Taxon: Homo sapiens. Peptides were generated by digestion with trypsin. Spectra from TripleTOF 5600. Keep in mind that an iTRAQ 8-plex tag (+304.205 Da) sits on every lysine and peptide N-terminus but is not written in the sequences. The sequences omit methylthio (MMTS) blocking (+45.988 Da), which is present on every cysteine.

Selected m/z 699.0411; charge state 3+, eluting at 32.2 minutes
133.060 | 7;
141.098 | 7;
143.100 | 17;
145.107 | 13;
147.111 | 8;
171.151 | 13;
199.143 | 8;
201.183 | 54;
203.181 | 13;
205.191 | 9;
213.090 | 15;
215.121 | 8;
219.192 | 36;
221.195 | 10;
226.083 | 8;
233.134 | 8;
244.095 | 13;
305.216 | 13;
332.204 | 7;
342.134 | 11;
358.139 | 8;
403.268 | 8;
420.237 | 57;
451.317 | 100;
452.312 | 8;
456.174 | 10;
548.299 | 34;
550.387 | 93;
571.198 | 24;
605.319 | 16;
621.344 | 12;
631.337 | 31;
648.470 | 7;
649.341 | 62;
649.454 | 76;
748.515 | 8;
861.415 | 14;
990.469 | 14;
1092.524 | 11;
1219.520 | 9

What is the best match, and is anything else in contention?
  DQTPDENDQVVVK (prob. 0.99)

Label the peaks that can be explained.
  451.32 y(1)
  550.39 y(2)
  649.45 y(3)
  649.34 b(3)
  420.24 b(1)
  548.30 b(2)
  631.34 b(3)-18
  571.20 int. PDEND
  861.42 b(5)
  990.47 b(6)
  621.34 a(3)
  456.17 int. PDEN
  1219.52 b(8)
  199.14 int. VV
  748.52 y(4)

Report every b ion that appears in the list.
b1, b2, b3, b5, b6 and b8.

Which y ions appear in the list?
y1, y2, y3 and y4.